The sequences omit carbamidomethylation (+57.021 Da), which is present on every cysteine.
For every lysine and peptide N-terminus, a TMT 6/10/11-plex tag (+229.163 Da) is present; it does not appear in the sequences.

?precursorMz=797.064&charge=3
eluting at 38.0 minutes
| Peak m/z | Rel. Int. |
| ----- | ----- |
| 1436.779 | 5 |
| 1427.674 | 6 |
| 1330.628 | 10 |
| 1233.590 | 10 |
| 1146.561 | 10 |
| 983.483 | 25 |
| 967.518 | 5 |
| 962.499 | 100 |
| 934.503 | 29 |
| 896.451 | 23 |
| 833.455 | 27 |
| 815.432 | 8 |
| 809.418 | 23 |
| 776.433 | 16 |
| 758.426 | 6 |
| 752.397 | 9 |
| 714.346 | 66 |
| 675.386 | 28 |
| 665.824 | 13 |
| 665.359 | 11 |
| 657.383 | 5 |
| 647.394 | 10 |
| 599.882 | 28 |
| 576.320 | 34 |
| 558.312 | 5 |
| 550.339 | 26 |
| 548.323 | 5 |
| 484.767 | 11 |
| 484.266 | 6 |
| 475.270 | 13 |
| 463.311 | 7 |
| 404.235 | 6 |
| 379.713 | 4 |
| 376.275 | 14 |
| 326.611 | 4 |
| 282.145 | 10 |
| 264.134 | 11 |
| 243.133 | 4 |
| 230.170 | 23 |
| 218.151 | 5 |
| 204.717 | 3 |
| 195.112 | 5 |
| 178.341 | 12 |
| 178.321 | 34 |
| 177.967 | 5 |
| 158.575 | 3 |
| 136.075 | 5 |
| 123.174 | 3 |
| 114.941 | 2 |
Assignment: SSATVTGEPPSYSSGSDSSK
Confidence: 99%
Chemical formula: C94[13C]8H163N23[15N]2O40; Theoretical neutral mass: 2388.1698 Da; Share of listed intensity explained: 79%; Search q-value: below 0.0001; Source protein: Nuclear pore complex protein Nup214 (NUP214, P35658); Location: 491-510; Taxon: Homo sapiens; Residues the ladder does not order: S1-S2, S11-Y12
Fragment assignments: 962.499: b8+, 714.346: y12++, 576.320: b4+, 934.503: a8+, 675.386: b5+, 833.455: b7+, 550.339: y3+, 983.483: y8+, 896.451: y7+, 230.170: whole tag, 809.418: y6+, 776.433: b6+, 376.275: y1+, 665.824: y11++, 475.270: b3+, 264.134: int. PPS-H2O, 665.359: y4+, 1233.590: y10+, 647.394: a5+, 282.145: int. PPS, 1330.628: y11+, 752.397: y5+, 463.311: y2+, 404.235: b2+, 758.426: b6-H2O+, 1427.674: y12+, 136.075: immonium Y, 558.312: b4-H2O+, 657.383: b5-H2O+, 195.112: int. PP, 548.323: a4+

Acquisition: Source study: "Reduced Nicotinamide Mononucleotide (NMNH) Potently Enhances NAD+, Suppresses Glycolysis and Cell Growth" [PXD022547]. Sample from Homo sapiens. Sample details: material: cultured cells. Proteins were digested with trypsin. MS2 spectra: HCD, acquired on Orbitrap Fusion Lumos.